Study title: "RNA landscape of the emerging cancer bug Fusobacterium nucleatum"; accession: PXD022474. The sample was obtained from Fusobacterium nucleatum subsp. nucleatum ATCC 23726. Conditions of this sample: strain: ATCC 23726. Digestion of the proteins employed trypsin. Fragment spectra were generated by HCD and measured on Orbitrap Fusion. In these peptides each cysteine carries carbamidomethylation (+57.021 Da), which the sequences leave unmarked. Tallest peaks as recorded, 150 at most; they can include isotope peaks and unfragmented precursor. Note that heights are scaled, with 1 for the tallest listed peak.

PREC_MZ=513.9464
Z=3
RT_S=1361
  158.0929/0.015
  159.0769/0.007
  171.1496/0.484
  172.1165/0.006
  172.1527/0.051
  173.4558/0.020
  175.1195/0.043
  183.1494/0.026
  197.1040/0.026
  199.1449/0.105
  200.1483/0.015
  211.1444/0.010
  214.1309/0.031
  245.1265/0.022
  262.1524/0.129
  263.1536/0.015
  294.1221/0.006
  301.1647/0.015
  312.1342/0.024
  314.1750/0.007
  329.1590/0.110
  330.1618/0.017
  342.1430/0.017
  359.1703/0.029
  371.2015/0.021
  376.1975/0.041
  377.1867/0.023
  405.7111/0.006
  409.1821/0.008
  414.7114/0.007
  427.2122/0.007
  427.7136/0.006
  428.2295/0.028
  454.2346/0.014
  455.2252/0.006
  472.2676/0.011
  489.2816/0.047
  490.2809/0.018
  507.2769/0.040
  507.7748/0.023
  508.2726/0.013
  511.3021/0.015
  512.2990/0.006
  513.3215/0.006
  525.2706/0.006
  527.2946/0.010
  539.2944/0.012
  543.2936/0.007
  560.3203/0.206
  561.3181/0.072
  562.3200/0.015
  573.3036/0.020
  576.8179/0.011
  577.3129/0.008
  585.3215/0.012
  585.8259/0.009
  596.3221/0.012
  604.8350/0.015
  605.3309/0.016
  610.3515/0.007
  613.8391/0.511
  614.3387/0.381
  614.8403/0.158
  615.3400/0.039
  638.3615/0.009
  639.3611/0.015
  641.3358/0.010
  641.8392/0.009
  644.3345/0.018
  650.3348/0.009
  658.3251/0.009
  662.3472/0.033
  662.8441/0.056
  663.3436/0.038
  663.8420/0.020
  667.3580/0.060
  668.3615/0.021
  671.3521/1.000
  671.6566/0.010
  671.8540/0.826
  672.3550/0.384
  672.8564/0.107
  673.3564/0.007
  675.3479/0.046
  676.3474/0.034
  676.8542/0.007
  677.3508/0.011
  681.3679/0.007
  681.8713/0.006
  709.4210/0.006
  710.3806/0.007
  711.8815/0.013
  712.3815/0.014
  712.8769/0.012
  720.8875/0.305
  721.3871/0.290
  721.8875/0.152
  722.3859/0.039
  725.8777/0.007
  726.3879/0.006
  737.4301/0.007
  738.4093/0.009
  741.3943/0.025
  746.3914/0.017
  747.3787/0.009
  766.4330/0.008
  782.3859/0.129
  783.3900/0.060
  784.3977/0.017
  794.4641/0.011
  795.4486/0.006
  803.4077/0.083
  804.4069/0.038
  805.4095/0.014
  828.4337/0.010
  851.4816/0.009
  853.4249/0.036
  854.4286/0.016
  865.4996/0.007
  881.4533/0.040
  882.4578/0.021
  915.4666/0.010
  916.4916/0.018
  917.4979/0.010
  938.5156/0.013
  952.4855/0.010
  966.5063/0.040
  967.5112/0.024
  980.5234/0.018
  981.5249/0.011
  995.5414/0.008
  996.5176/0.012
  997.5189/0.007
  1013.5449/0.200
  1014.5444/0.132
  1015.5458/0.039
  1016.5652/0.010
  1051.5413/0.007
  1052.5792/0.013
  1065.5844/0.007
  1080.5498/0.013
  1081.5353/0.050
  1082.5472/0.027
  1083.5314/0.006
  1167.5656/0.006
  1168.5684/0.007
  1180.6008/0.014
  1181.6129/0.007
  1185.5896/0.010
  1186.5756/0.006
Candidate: VVN[Deamidated]GRPIGADALNSR (confidence 99%)
Molecular formula: C64H110N22O22
Mass error: +0.6 ppm
Matched intensity: 84%
From protein: Oxidoreductase, 2-nitropropane dioxygenase family protein (HMPREF0397_0307, D5RAS2)
Protein positions: 62-76
Taxon: Fusobacterium nucleatum
Observed mass: 1538.817 Da
Order taken from the database: none
Annotated peaks: 175.1195: y1; 262.1524: y2; 376.1975: y3; 489.2816: y4; 560.3203: y5; 675.3479: y6; 746.3914: y7; 803.4077: y8; 916.4916: y9; 1013.5449: y10; 507.2769: y10++; 585.3215: y11++; 613.8391: y12++; 671.3521: y13++; 720.8875: y14++; 199.1449: b2; 314.1750: b3; 527.2946: b5; 737.4301: b7; 794.4641: b8; 865.4996: b9; 980.5234: b10; 158.0929: y1-NH3; 245.1265: y2-NH3; 359.1703: y3-NH3; 543.2936: y5-NH3; 658.3251: y6-NH3; 995.5414: y10-H2O; 996.5176: y10-NH3; 576.8179: y11-NH3++; 604.8350: y12-H2O++; 605.3309: y12-NH3++; 662.3472: y13-H2O++; 662.8441: y13-NH3++; 711.8815: y14-H2O++; 171.1496: a2; 183.1494: internal-PI-CO; 211.1444: internal-PI; 214.1309: internal-GR; 329.1590: internal-N[Deamidated]GR; 428.2295: internal-VN[Deamidated]GR; 454.2346: internal-PIGAD; 525.2706: internal-PIGADA; 172.1527: a2 isotope; 200.1483: b2 isotope; 263.1536: y2 isotope; 330.1618: internal-N[Deamidated]GR isotope; 490.2809: y4 isotope; 507.7748: y10++ isotope; 508.2726: y10++ 2nd isotope; 585.8259: y11++ isotope; 614.3387: y12++ isotope; 614.8403: y12++ 2nd isotope; 615.3400: y12++ 3rd isotope; 663.3436: y13-NH3++ isotope; 663.8420: y13-NH3++ 2nd isotope; 671.8540: y13++ isotope; 672.3550: y13++ 2nd isotope; 672.8564: y13++ 3rd isotope; 676.3474: y6 isotope; 677.3508: y6 2nd isotope; 712.3815: y14-H2O++ isotope; 712.8769: y14-H2O++ 2nd isotope; 721.3871: y14++ isotope; 721.8875: y14++ 2nd isotope; 722.3859: y14++ 3rd isotope; 804.4069: y8 isotope; 805.4095: y8 2nd isotope; 917.4979: y9 isotope; 981.5249: b10 isotope; 997.5189: y10-NH3 isotope; 1014.5444: y10 isotope; 1015.5458: y10 2nd isotope